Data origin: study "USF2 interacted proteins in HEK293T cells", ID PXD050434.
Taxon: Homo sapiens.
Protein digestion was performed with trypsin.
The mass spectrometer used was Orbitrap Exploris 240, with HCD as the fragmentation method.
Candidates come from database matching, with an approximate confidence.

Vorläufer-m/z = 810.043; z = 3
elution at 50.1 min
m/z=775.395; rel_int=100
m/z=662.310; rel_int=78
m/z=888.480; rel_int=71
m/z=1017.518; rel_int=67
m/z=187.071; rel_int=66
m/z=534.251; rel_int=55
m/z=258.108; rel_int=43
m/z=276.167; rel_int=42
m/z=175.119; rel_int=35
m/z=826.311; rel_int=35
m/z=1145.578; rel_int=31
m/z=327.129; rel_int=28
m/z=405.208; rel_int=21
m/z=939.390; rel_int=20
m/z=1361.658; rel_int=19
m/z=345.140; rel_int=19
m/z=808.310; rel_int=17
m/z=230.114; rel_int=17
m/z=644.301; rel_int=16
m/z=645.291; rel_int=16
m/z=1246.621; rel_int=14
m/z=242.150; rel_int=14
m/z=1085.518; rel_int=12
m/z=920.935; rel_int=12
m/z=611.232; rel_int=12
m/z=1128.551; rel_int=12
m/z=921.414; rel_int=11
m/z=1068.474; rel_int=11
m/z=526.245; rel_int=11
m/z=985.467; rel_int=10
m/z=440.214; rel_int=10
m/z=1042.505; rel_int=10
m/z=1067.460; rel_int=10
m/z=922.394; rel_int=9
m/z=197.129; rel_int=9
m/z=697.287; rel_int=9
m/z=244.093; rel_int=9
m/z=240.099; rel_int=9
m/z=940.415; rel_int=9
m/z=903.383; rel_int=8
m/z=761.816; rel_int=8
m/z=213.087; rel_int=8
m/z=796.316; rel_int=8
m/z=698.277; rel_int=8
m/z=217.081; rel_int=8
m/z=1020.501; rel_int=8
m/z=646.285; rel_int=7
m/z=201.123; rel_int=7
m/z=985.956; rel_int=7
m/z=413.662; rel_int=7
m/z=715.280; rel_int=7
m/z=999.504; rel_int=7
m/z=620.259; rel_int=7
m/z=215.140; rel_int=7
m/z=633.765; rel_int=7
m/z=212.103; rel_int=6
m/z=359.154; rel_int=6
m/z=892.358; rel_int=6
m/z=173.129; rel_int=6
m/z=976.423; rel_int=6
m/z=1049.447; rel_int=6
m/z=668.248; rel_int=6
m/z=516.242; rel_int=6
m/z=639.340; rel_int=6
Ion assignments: 175.12 y1 +R, 276.17 y2 +T, 405.21 y3 +E, 534.25 y4 +E, 662.31 y5 +Q, 775.40 y6 +L, 888.48 y7 +L, 1017.52 y8 +E, 1145.58 y9 +Q, 1246.62 y10 +T, 1361.66 y11 +D, 985.96 y16 2+, 187.07 b2 +DA, 258.11 b3 +A, 345.14 b4 +S, 611.23 b6 +LE[Cation:Al], 826.31 b8 +SQ, 939.39 b9 +L, 1067.46 b10 +Q, 516.24 y4-H2O, 644.30 y5-H2O, 645.29 y5-NH3, 999.50 y8-H2O, 1128.55 y9-NH3, 240.10 b3-H2O, 327.13 b4-H2O, 440.21 b5-H2O, 808.31 b8-H2O, 1049.45 b10-H2O, 230.11 a3, 173.13 internal SL-CO, 201.12 internal SL, 217.08 internal DT, 242.15 internal QL, 244.09 internal QD, 359.15 internal TQE
Rank 1: DAASLESQLQDTQELLQEETR with an aluminium ion in place of three protons (+23.958 Da) (unlocalised)
Probability correct: 0.90
Could also be: none close
From protein: Myosin-10 (MYH10, P35580) | Protein's organism: Homo sapiens